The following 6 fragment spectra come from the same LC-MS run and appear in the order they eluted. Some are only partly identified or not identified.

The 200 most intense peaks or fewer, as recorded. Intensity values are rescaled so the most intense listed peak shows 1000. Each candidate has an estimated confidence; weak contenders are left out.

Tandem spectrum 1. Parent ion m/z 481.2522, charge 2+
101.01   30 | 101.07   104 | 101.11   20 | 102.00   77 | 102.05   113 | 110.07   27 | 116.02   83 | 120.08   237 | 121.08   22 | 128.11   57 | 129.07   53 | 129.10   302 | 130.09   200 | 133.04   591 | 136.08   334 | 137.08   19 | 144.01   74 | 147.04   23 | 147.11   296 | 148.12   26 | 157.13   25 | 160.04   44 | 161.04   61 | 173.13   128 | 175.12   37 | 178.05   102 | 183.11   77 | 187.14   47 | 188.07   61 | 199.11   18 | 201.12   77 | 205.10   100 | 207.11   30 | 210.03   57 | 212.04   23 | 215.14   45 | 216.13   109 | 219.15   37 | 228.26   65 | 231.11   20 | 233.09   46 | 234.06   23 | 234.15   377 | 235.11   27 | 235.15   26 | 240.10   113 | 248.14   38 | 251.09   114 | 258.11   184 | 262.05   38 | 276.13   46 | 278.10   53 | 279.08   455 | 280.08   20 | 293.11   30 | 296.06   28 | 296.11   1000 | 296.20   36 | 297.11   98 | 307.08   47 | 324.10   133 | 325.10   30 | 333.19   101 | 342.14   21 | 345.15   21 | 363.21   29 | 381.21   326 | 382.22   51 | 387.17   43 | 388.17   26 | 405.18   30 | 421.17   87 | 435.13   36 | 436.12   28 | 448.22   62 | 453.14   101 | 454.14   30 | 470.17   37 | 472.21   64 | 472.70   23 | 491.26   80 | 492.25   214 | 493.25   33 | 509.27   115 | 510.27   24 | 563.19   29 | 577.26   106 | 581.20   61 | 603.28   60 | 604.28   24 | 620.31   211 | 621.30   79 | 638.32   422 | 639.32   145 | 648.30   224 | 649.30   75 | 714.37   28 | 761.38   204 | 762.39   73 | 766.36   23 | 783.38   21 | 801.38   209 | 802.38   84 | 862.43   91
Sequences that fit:
1. VTLAEDGTR: probable, 90%
Interpreted peaks:
m/z 102.05: immonium E
m/z 173.13: a2
m/z 175.12: y1
m/z 183.11: b2-18
m/z 201.12: b2
m/z 296.20: b3-18
m/z 333.19: y3
m/z 448.22: y4
m/z 577.26: y5
m/z 648.30: y6
m/z 649.30: y6 M+1
m/z 761.38: y7
m/z 762.39: y7 M+1
m/z 862.43: y8
Likely co-fragmented peptide: C[Carbamidomethyl]YEQFSK/2 at m/z 481.21, with y1 147.11, y2 234.15, b2 324.10, y3 381.21, y4 509.27, b4 581.20, y5 638.32, y6 801.38

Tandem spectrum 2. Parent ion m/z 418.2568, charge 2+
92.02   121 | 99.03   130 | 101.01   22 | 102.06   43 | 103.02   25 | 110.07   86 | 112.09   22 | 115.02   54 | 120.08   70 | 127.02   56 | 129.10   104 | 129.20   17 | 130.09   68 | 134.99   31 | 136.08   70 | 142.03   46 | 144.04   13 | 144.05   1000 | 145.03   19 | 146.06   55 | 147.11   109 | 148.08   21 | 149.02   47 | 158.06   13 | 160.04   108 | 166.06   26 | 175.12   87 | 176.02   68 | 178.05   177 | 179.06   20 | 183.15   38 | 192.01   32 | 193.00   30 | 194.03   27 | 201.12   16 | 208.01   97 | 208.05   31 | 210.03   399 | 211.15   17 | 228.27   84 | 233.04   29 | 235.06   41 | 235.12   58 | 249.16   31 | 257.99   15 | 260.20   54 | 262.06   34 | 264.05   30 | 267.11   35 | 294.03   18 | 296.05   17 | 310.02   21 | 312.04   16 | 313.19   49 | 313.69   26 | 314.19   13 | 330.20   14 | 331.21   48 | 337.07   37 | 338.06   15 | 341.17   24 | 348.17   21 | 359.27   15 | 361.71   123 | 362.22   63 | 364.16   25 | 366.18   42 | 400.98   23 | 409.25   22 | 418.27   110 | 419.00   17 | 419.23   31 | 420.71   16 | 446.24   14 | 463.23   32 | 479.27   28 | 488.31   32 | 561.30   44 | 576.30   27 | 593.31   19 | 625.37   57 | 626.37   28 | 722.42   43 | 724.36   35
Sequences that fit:
1. LPHEVLK: secure, 99%
Interpreted peaks:
m/z 102.06: immonium E
m/z 110.07: immonium H
m/z 129.10: y1-18
m/z 130.09: y1-17
m/z 147.11: y1
m/z 183.15: a2
m/z 211.15: b2
m/z 260.20: y2
m/z 313.19: y5^2
m/z 313.69: y5^2 M+1
m/z 314.19: y5^2 M+2
m/z 330.20: b3-18
m/z 359.27: y3
m/z 361.71: y6^2
m/z 362.22: y6^2 M+1
m/z 409.25: p-18^2
m/z 488.31: y4
m/z 576.30: b5
m/z 625.37: y5
m/z 626.37: y5 M+1
m/z 722.42: y6

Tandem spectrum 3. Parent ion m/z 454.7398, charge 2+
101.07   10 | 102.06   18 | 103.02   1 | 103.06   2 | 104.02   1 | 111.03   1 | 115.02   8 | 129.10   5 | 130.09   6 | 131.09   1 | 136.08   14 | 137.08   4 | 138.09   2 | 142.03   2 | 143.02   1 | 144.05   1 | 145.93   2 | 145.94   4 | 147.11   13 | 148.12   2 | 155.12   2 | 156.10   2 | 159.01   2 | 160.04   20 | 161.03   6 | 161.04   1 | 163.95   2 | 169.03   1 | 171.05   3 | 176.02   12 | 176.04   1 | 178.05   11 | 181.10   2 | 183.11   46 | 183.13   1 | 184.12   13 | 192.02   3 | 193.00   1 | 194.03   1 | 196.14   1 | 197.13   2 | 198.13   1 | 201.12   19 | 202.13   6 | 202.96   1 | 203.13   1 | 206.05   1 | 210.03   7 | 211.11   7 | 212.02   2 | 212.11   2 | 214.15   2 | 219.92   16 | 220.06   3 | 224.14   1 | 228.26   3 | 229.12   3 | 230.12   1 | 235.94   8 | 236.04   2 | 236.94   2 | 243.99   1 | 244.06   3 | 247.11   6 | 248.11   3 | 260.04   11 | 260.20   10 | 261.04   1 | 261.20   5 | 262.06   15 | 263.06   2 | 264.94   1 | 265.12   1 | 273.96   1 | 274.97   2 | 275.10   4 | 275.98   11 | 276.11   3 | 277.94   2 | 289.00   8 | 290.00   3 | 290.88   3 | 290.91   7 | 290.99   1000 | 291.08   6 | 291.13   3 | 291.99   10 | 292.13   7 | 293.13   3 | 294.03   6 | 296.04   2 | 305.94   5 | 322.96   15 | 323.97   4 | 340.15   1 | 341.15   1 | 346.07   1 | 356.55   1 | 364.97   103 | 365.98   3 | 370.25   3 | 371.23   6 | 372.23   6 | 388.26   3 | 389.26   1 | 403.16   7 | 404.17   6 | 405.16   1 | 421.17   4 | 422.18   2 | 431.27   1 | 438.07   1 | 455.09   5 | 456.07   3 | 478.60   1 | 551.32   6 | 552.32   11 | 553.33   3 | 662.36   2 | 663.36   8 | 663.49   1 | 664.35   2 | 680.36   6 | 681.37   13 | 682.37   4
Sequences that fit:
1. EVEYQIK: uncertain, 60%
Interpreted peaks:
m/z 101.07: immonium Q
m/z 102.06: a1
m/z 103.06: a1 M+1
m/z 129.10: y1-18
m/z 130.09: y1-17
m/z 131.09: y1-17 M+1
m/z 136.08: immonium Y
m/z 137.08: immonium Y M+1
m/z 147.11: y1
m/z 148.12: y1 M+1
m/z 201.12: a2
m/z 202.13: a2 M+1
m/z 203.13: a2 M+2
m/z 211.11: b2-18
m/z 212.11: b2-18 M+1
m/z 229.12: b2
m/z 230.12: b2 M+1
m/z 260.20: y2
m/z 340.15: b3-18
m/z 370.25: y3-18
m/z 371.23: y3-17
m/z 388.26: y3
m/z 389.26: y3 M+1
m/z 551.32: y4
m/z 662.36: y5-18
m/z 680.36: y5

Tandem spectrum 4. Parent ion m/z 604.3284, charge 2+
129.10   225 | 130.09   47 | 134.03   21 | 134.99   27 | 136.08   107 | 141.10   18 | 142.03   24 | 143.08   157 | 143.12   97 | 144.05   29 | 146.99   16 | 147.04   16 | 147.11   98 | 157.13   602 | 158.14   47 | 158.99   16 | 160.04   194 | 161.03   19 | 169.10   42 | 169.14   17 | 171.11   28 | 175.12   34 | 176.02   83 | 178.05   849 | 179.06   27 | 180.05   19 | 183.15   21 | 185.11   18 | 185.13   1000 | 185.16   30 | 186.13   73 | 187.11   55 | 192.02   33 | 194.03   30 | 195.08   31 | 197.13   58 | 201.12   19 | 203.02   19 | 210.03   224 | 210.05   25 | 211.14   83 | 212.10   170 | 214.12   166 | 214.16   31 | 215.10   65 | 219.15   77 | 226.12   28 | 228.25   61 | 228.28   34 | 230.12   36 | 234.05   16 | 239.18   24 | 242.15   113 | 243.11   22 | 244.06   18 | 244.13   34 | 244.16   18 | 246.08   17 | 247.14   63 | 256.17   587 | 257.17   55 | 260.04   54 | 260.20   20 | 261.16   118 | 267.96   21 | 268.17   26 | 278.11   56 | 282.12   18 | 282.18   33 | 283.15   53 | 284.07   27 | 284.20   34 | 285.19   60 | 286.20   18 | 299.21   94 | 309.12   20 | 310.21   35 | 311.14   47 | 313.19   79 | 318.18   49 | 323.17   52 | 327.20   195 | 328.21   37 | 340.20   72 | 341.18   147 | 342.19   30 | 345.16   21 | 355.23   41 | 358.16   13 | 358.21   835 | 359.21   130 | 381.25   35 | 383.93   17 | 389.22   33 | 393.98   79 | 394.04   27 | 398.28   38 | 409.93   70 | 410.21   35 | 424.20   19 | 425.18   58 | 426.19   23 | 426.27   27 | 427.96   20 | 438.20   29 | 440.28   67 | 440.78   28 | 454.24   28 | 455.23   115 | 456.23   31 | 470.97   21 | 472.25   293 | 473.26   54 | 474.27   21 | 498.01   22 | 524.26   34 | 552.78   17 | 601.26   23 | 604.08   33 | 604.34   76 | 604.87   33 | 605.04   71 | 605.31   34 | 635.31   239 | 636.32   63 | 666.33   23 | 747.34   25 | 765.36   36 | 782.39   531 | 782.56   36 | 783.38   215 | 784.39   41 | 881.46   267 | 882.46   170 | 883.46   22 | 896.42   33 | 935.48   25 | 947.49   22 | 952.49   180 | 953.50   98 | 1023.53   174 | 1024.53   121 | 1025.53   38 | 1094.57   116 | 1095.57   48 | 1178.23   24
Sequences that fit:
1. LAAAVFYNPNK: secure, 99%
Interpreted peaks:
m/z 129.10: y1-18
m/z 130.09: y1-17
m/z 136.08: immonium Y
m/z 143.08: internal-AA
m/z 143.12: internal-AV-28
m/z 147.11: y1
m/z 157.13: a2
m/z 158.14: a2 M+1
m/z 171.11: internal-AV
m/z 185.13: b2
m/z 186.13: b2 M+1
m/z 212.10: internal-NP
m/z 214.12: internal-AAA
m/z 219.15: internal-VF-28
m/z 242.15: internal-AAV
m/z 244.13: y2-17
m/z 247.14: internal-VF
m/z 256.17: b3
m/z 257.17: b3 M+1
m/z 261.16: y2
m/z 278.11: internal-YN
m/z 283.15: internal-FY-28
m/z 299.21: a4
m/z 311.14: internal-FY
m/z 313.19: internal-AAAV
m/z 318.18: internal-AVF
m/z 327.20: b4
m/z 328.21: b4 M+1
m/z 340.20: y3-18
m/z 341.18: y3-17
m/z 342.19: y3-17 M+1
m/z 358.21: y3
m/z 359.21: y3 M+1
m/z 389.22: internal-AAVF
m/z 398.28: a5
m/z 410.21: internal-VFY
m/z 425.18: internal-FYN
m/z 426.27: b5
m/z 454.24: y4-18
m/z 455.23: y4-17
m/z 456.23: y4-17 M+1
m/z 472.25: y4
m/z 473.26: y4 M+1
m/z 635.31: y5
m/z 636.32: y5 M+1
m/z 765.36: y6-17
m/z 782.39: y6
m/z 783.38: y6 M+1
m/z 784.39: y6 M+2
m/z 881.46: y7
m/z 882.46: y7 M+1
m/z 883.46: y7 M+2
m/z 952.49: y8
m/z 953.50: y8 M+1
m/z 1023.53: y9
m/z 1024.53: y9 M+1
m/z 1025.53: y9 M+2
m/z 1094.57: y10
m/z 1095.57: y10 M+1

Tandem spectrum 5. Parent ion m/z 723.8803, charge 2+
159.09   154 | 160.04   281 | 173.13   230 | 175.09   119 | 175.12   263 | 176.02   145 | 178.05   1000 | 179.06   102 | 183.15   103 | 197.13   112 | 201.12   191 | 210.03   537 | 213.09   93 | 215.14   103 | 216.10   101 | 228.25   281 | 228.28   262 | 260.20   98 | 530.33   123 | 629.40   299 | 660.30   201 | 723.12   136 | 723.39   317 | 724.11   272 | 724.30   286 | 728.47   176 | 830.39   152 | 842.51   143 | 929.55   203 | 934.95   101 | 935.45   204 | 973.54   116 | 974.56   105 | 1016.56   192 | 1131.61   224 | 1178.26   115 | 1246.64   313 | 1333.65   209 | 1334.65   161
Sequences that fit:
1. LSDDSSNVVELIR: secure, 99%
Interpreted peaks:
m/z 173.13: a2
m/z 175.12: y1
m/z 201.12: b2
m/z 530.33: y4
m/z 629.40: y5
m/z 728.47: y6
m/z 842.51: y7
m/z 929.55: y8
m/z 1016.56: y9
m/z 1131.61: y10
m/z 1246.64: y11
m/z 1333.65: y12

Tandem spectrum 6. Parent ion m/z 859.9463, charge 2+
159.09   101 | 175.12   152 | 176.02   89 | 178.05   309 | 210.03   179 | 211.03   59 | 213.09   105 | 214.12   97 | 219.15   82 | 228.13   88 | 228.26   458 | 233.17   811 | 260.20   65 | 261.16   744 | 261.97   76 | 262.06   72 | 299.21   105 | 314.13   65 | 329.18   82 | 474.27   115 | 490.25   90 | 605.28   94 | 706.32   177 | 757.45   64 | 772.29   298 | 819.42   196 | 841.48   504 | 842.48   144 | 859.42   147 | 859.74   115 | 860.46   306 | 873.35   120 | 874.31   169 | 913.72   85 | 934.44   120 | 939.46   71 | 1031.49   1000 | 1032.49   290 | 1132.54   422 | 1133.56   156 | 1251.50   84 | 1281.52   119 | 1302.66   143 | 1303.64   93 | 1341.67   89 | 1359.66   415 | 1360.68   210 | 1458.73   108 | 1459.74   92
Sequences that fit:
1. IFVGGLTPDITDDDIK: secure, 99%
Interpreted peaks:
m/z 213.09: internal-PD
m/z 214.12: internal-VGG
m/z 228.13: internal-GGL
m/z 233.17: a2
m/z 260.20: y2
m/z 261.16: b2
m/z 314.13: internal-TPD
m/z 329.18: internal-GGLT
m/z 474.27: b5
m/z 490.25: y4
m/z 605.28: y5
m/z 706.32: y6
m/z 819.42: y7
m/z 934.44: y8
m/z 1031.49: y9
m/z 1032.49: y9 M+1
m/z 1132.54: y10
m/z 1302.66: y12
m/z 1341.67: y13-18
m/z 1359.66: y13
m/z 1458.73: y14
m/z 1459.74: y14 M+1

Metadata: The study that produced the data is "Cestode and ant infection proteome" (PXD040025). The origin of the sample is Temnothorax nylanderi. Peptides were generated by digestion with trypsin. Mass spectrometer Q Exactive HF, fragmentation HCD.